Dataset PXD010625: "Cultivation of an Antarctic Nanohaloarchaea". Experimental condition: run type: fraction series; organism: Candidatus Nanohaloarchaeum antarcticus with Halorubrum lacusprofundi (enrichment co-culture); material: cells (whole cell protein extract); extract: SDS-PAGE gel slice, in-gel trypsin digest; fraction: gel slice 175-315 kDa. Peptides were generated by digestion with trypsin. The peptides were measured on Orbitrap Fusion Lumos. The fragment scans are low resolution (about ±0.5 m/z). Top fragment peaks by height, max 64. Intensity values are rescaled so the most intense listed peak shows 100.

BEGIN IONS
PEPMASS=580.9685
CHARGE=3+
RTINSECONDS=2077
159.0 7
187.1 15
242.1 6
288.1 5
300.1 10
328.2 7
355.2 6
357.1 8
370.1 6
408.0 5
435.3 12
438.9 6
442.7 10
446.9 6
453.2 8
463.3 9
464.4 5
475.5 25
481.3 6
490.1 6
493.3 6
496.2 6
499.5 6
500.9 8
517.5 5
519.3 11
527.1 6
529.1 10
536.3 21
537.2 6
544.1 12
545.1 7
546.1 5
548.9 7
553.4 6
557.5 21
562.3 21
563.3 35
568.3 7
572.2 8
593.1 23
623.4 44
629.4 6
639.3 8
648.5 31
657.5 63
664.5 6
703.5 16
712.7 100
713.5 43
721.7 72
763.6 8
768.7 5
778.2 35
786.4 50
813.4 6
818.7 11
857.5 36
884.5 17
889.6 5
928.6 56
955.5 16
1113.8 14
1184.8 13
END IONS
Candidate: DAIQEAGKAAYSTFIR
Confidence: very strong, 99%
Elemental formula: C77H121N21O25; Calculated mass: 1739.8842 Da; Explained intensity: 56%; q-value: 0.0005; Observed mass: 1739.884 Da; Residues whose order the peaks leave open: D1-A2, I15-R16
Fragment matches: y2 at 288.1, y3 at 435.3, y4 at 536.3, y5 at 623.4, y6 at 786.4, y7 at 857.5, y8 at 928.6, y9 2+ at 529.1, y10 at 1113.8, y10 2+ at 557.5, y11 at 1184.8, y11 2+ at 593.1, y12 2+ at 657.5, y13 2+ at 721.7, y14 2+ at 778.2, b2 at 187.1, b3 at 300.1, b9 at 884.5, b9 2+ at 442.7, b10 at 955.5, y12-H2O 2+ at 648.5, a2 at 159.0, y14 3+ or y4-NH3 at 519.3, y4 M+1 at 537.2